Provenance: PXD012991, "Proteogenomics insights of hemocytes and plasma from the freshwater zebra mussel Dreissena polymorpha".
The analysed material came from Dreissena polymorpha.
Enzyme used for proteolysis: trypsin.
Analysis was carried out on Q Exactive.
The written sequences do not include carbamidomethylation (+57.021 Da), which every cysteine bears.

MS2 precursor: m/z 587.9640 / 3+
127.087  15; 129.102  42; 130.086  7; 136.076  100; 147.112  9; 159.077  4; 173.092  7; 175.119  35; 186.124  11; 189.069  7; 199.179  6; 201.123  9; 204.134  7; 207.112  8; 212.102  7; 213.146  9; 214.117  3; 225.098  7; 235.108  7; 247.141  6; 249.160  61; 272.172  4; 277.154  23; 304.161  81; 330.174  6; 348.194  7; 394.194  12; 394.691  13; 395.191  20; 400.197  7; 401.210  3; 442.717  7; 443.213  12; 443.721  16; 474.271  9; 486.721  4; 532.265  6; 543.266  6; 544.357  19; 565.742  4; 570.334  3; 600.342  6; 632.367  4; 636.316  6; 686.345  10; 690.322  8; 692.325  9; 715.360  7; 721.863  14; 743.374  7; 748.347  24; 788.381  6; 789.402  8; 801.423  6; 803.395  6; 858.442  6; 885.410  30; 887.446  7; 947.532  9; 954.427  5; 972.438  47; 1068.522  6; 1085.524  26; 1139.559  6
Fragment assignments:
y1 +R 175.119
y2 +E 304.161
y4 +LD 532.265
y6 +SE 748.347
y7 +H 885.410
y7++ 443.213
y8 +S 972.438
y8++ 486.721
y9 +L 1085.524
y9++ 543.266
y13++ 743.374
b2 +IY 277.154
b3 +A 348.194
y8-H2O 954.427
b6-H2O++ 330.174
a2 249.160
int TG 159.077
int AT 173.092
int LS 201.123
int YA-CO 207.112
int SH 225.098
int YA 235.108
imm(Y) 136.076
Top hit: IYATGK[Carbamyl]LSHSELDER
Estimated probability: 60%
Alternative assignments: [Carbamyl]-IYATGKLSHSELDER 25%
The doubt is over which residue is modified.
Source protein: RRM domain-containing protein (DPMN_042834, A0A9D4HZ43)
Species: Dreissena polymorpha